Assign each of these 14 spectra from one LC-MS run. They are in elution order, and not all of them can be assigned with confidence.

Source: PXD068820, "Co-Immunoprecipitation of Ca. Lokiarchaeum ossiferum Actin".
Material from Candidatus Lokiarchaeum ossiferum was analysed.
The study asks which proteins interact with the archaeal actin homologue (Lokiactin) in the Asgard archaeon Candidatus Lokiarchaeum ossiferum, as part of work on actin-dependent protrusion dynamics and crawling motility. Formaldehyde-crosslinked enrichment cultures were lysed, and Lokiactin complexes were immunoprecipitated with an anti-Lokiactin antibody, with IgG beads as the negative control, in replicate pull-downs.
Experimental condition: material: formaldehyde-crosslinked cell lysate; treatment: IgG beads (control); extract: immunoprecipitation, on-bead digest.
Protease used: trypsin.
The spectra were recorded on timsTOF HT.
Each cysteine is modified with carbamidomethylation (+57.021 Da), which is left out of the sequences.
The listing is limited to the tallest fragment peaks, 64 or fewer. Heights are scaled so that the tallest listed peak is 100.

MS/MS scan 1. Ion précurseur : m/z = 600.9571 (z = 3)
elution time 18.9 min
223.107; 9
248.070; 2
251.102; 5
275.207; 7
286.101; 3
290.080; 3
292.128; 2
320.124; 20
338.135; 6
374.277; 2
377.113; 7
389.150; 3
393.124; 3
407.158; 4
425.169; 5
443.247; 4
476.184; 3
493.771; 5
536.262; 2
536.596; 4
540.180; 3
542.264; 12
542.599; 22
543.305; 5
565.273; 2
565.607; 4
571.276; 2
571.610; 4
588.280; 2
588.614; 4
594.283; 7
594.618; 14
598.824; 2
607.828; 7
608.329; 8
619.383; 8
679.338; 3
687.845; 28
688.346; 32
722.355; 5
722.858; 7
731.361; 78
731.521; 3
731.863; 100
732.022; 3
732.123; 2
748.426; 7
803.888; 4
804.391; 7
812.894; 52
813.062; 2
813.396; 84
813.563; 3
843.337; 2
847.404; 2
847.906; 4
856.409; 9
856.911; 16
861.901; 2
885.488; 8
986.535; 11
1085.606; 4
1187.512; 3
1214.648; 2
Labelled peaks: none made
Peptide call: none found

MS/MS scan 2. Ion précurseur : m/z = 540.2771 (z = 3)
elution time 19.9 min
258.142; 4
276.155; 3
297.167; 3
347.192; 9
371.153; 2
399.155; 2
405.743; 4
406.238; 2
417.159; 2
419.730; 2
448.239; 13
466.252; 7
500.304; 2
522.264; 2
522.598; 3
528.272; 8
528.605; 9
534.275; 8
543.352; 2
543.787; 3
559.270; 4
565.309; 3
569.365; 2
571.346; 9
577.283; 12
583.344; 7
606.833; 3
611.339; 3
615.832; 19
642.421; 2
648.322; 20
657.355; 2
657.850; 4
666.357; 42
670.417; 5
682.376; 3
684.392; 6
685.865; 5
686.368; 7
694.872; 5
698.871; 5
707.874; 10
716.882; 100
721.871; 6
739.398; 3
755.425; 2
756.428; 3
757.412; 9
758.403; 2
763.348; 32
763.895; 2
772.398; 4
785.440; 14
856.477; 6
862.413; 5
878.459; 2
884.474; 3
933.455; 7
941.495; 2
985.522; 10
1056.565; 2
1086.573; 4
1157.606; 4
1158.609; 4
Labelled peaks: none made
Peptide call: no peptide assigned

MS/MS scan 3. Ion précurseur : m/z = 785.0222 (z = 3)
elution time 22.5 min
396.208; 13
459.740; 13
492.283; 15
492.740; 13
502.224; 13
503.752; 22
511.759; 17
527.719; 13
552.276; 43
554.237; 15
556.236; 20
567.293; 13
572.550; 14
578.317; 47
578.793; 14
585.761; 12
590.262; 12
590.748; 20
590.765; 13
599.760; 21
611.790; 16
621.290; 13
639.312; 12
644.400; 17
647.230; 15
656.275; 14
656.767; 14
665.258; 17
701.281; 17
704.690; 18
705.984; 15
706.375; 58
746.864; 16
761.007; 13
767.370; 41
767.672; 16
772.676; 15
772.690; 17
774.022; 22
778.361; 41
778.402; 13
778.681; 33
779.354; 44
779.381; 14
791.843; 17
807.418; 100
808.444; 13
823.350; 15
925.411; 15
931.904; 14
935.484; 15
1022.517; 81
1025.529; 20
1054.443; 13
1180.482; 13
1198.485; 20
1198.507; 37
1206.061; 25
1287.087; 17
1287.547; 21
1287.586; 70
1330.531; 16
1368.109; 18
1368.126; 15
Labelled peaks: none made
Peptide call: no peptide assigned
Several fragments fit a peptide of similar m/z: APNTPASGANGDGSMSQTQSGSTVK, 3+, precursor 784.02. Ions: b6 552.276, y6 578.317, b7 639.312, y7 706.375, b9 767.370, y8 807.418, y9 935.484, y10 1022.517

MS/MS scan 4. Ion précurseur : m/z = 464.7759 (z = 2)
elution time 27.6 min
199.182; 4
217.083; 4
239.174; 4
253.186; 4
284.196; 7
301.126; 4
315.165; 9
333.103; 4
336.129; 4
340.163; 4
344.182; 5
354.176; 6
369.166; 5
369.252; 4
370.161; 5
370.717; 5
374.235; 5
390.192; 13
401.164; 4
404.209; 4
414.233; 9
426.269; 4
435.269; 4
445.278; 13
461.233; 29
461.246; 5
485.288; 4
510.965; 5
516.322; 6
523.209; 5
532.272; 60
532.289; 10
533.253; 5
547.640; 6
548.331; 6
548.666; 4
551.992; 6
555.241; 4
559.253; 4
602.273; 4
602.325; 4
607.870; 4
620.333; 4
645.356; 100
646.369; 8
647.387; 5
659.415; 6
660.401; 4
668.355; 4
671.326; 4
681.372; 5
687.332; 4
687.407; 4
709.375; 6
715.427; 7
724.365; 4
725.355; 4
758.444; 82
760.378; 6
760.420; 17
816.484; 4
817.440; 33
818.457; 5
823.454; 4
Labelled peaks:
284.196: b3
315.165: y3-18
369.252: internal ILAA
370.717: y8-18^2+
390.192: y4
461.233: y5
532.272: y6
645.356: y7
758.444: y8
Peptide call: AVILAAGEGK
Match probability: 90%
PTMs: none; Backbone bonds with an ion: 5 of 9; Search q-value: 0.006

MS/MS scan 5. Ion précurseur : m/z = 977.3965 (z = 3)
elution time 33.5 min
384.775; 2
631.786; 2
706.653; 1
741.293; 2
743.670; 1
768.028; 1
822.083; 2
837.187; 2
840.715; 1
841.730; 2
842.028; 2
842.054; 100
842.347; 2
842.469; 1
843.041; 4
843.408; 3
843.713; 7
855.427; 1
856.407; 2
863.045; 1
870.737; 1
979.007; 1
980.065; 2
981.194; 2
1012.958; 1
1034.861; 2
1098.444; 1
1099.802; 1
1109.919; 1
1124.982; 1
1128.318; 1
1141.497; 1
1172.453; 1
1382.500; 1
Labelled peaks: none made
Peptide call: not identified

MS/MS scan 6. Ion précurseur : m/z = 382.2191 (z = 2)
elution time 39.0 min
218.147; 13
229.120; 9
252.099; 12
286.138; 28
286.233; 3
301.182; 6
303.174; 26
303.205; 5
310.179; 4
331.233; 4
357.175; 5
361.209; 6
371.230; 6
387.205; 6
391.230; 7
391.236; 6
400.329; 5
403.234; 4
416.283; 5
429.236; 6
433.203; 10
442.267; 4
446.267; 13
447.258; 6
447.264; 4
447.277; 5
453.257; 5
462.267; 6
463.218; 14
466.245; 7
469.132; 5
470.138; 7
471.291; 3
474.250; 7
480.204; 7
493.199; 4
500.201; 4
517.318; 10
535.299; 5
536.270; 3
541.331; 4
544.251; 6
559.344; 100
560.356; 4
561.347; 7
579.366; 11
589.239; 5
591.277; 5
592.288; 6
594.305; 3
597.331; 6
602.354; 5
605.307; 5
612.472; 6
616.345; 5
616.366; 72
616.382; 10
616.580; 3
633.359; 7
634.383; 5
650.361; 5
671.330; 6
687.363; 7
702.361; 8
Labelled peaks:
218.147: y2
286.138: internal GID
331.233: y3
429.236: y4-17
433.203: b4
446.267: y4
541.331: y5-18
559.344: y5
616.366: y6
Peptide call: FGIDLAK
Match probability: 80%
Next best: something unlisted - 20%

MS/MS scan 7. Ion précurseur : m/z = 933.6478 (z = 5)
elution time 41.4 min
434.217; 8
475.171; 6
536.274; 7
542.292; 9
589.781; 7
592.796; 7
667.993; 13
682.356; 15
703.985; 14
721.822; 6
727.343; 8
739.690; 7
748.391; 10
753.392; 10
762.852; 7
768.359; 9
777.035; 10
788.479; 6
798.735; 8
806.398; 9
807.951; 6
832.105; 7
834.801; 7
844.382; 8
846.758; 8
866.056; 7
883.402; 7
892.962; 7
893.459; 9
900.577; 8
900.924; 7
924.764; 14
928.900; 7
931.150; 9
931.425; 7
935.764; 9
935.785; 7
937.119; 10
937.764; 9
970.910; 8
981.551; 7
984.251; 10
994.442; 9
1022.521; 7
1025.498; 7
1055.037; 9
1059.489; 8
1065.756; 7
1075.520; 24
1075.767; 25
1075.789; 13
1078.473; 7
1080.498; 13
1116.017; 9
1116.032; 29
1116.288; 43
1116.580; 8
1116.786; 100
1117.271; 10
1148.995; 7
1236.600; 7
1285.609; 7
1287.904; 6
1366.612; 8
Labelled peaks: none made
Peptide call: no confident match

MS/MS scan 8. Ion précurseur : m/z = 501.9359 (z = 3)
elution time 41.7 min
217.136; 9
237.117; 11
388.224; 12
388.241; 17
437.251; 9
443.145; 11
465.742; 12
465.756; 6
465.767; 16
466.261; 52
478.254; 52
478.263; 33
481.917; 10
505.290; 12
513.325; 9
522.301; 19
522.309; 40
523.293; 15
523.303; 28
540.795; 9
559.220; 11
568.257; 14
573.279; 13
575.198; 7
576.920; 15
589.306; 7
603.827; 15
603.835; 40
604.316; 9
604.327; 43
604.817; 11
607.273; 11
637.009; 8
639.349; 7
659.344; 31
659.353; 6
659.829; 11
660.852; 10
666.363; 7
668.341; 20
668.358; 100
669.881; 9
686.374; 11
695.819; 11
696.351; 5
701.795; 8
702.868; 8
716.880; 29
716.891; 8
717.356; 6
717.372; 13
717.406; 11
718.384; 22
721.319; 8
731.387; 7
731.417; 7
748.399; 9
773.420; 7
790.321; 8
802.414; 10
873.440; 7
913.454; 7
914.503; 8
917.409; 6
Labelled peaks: none made
Peptide call: none found

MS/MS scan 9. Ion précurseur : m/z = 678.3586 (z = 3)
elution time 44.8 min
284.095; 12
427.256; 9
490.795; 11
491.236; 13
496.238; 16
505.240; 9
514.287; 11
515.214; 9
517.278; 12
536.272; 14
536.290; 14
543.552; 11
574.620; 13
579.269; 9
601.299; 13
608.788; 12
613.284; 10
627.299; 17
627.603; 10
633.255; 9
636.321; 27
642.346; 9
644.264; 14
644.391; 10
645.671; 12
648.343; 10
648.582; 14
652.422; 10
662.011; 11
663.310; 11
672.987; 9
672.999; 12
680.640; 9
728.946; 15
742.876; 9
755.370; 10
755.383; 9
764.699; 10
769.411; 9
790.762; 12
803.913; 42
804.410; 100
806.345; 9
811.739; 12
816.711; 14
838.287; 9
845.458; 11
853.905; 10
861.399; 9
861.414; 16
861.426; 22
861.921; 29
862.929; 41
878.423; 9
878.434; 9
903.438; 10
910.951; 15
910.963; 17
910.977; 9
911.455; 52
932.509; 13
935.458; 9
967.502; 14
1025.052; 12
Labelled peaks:
427.256: b4
574.620: y17^3+
755.383: y15^2+
803.913: y16^2+
861.426: y17^2+
861.921: y17^2+ isotope
878.434: b10-18
910.963: y18^2+
967.502: y19^2+
Peptide call: VLVDPGNGSGSHIGPMLLNR
Match probability: 85%
Next best: something unlisted - 15%
PTMs: none; Backbone bonds with an ion: 5 of 19; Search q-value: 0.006

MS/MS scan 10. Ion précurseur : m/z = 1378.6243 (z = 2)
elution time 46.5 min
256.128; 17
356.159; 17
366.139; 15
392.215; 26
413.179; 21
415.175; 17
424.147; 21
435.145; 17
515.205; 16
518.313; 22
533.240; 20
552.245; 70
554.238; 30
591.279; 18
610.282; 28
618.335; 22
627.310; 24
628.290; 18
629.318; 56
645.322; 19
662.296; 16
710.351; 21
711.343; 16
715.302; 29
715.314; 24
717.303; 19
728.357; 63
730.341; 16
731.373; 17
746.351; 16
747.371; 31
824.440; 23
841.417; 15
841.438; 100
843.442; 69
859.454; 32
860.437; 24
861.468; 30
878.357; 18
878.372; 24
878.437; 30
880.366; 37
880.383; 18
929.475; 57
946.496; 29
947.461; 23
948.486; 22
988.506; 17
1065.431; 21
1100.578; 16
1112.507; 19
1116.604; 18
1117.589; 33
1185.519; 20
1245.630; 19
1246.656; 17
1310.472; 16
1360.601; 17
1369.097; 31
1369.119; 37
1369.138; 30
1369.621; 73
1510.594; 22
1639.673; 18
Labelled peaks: none made
Peptide call: no confident match

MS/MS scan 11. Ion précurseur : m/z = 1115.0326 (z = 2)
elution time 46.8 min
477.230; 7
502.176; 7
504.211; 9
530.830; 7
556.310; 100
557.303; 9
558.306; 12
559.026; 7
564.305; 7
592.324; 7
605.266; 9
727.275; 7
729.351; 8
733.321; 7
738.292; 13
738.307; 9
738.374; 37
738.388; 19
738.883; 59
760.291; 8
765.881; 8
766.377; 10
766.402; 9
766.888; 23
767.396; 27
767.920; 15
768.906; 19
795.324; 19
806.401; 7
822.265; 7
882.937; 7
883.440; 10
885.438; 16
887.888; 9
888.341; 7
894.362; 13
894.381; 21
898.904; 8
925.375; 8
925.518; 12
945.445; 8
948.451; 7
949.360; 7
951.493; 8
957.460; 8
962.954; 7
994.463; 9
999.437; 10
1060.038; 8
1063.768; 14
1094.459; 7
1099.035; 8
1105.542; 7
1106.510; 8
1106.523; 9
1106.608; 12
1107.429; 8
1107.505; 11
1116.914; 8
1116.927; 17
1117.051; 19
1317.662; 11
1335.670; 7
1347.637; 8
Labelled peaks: none made
Peptide call: unassigned

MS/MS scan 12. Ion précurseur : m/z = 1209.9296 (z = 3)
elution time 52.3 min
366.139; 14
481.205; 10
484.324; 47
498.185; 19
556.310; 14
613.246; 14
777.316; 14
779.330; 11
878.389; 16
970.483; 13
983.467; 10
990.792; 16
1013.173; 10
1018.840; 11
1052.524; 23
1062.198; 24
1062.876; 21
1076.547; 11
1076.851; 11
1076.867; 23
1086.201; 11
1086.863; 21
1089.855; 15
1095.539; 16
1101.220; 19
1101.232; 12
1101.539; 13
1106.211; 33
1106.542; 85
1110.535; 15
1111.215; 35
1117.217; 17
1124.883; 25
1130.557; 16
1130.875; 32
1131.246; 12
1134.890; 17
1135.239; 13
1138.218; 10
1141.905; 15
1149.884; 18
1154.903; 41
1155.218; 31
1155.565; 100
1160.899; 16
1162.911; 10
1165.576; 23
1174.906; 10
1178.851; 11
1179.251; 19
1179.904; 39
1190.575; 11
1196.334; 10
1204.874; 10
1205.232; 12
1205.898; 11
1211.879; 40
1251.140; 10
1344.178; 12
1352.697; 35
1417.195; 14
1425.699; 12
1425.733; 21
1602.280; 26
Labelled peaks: none made
Peptide call: no confident match

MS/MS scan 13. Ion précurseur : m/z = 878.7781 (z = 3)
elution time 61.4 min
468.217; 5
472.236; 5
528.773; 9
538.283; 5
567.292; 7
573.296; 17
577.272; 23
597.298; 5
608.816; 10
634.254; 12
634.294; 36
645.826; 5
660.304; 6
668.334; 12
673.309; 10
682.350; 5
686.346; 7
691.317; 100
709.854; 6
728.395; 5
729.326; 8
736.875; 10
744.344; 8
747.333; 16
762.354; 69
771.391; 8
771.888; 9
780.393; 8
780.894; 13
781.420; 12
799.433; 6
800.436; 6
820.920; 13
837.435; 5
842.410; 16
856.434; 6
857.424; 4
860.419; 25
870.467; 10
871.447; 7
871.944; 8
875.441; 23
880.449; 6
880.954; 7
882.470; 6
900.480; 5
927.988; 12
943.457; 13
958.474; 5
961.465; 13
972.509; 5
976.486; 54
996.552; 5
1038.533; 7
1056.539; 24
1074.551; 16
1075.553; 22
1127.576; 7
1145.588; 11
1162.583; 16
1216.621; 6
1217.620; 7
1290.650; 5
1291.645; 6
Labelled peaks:
686.346: y5
799.433: y6
800.436: y6 isotope
882.470: y7-18
900.480: y7
1074.551: b9-17
Peptide call: ECKM[Oxidation]IKSVVVTNSELTLHYNPR
Match probability: 30%
Next best: something unlisted - 70%

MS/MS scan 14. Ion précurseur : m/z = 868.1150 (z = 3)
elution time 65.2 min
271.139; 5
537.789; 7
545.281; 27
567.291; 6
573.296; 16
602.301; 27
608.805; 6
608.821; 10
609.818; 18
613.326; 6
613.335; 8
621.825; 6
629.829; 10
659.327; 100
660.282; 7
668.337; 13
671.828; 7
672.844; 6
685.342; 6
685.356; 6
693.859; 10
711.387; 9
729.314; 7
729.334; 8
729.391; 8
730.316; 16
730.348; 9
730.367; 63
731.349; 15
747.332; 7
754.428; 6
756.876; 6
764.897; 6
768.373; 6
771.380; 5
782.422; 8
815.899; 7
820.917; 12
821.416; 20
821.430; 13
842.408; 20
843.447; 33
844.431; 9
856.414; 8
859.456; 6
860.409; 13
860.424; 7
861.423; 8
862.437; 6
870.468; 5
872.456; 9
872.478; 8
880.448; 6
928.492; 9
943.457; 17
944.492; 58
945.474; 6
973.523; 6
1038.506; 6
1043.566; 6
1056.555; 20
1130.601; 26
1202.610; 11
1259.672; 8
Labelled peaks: none made
Peptide call: none found